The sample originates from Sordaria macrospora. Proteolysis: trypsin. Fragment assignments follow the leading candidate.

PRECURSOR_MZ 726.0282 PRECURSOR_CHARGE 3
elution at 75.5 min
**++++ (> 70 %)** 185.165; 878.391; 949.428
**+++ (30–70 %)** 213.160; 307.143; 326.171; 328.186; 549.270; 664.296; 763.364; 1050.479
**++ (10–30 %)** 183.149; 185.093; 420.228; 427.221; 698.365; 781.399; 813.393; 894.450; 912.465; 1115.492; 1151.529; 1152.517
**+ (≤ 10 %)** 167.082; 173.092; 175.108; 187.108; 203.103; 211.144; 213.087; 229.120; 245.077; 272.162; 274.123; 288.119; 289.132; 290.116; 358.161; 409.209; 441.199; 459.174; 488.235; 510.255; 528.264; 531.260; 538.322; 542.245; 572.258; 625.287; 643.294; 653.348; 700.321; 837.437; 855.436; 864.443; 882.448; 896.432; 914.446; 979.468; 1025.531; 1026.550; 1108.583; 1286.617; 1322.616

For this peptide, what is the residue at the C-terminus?
That is lysine (K).

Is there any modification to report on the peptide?
Yes: carbamidomethylation on C19.

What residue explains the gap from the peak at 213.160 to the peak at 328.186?
Spacing 115.026 -> aspartate (D), residue mass 115.027.

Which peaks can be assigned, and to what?
TA internal = 173.092, TT-CO internal = 175.108, PI-CO internal = 183.149, DP-CO internal = 185.093, a2 = 185.165, TT internal = 203.103, PI internal = 211.144, DP internal = 213.087, b2 = 213.160, LD internal = 229.120, DE internal = 245.077, TGL internal = 272.162, LC(+57.02) internal = 274.123, TAD internal = 288.119, y2-H2O = 289.132, y2-NH3 = 290.116, y2 = 307.143, LDP internal = 326.171, b3 = 328.186, DEL internal = 358.161, y3 = 420.228, PIDT internal = 427.221, DPID internal = 441.199, DVDE internal = 459.174, PIDTT internal = 528.264, y4-H2O = 531.260, b5 = 538.322, y4 = 549.270, b6 = 653.348, y5 = 664.296, y6 = 763.364, b8-H2O = 837.437, b8 = 855.436, y7 = 878.391, b9-H2O = 894.450, b9 = 912.465, y8 = 949.428, y9 = 1050.479, b11-H2O = 1108.583, y10 = 1151.529

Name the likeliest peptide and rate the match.
1. VLDPIDTTGLTTADVDELC(+57.02)K | very strong, 99%

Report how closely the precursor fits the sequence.
Theoretical m/z 726.0278; mass error +0.5 ppm.